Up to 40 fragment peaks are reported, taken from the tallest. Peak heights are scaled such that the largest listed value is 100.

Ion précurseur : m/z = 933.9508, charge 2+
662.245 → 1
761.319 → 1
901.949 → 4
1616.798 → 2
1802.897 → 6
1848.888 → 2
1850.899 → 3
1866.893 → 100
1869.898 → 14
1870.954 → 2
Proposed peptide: SYM[+15.9949]TYVDNIDNFLKK
Match probability: 60%
Neutral mass: 1865.887 Da
Peaks accounted for:
- 1616.798: y(13)
- 662.245: b(5)
- 761.319: b(6)
- 901.949: precursor-CH4SO^2
- 1866.893: precursor

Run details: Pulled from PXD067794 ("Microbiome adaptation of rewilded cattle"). Taxonomy: Bos taurus. The study examines the gut microbiome of a herd of rewilded cattle foraging on forest plants, grasses and seaweeds, using metagenomics, metaproteomics and plant DNA sequencing. Faecal samples from one collection period were analysed by metaproteomics to see which forages are digested and how microbial functions look. Conditions of this sample: material: feces; setting: rewilded free-ranging herd, forest and coastal foraging; extract: microbial cell protein, in-gel tryptic digest. Enzyme: trypsin. Recorded on timsTOF Pro.